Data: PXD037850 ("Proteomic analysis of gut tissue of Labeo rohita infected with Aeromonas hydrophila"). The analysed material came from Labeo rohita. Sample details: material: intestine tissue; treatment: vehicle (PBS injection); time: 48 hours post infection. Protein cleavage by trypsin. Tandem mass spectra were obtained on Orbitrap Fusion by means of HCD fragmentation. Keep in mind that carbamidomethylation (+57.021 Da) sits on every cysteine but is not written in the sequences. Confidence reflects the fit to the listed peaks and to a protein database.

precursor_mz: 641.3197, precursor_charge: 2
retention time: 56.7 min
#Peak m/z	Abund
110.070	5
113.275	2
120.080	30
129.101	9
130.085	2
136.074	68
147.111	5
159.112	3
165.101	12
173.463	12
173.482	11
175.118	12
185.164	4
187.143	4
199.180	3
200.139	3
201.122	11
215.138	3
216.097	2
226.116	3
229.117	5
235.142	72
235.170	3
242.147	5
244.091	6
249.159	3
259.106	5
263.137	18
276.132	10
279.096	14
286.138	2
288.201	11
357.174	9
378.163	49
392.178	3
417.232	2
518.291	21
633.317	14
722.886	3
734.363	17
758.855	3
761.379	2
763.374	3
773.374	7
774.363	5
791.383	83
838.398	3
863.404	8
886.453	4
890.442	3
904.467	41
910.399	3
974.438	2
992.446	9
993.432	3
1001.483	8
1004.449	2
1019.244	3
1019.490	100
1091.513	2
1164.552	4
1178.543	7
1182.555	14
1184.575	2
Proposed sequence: VYDLGTDTELR
Assignment confidence: confident, 99%
Other candidates: none found
Mods: none
Elemental formula: C55H88N14O21
Share of listed intensity explained: 73%
Protein match: Complement C4-like protein (ROHU_026056, A0A498MG16)
Organism: Labeo rohita
Measured neutral mass: 1280.625 Da
Fragment matches: 1019.490 -> y9, 791.383 -> y7, 235.142 -> a2, 136.074 -> immonium Y, 378.163 -> b3, 904.467 -> y8, 518.291 -> y4, 263.137 -> b2, 734.363 -> y6, 1182.555 -> y10, 633.317 -> y5, 279.096 -> internal YD, 175.118 -> y1, 288.201 -> y2, 201.122 -> internal DL-CO, 1001.483 -> y9-H2O, 773.374 -> y7-H2O, 774.363 -> y7-NH3, 229.117 -> internal DL, 1164.552 -> y10-H2O, 886.453 -> y8-H2O, 392.178 -> internal YDL, 286.138 -> internal DLG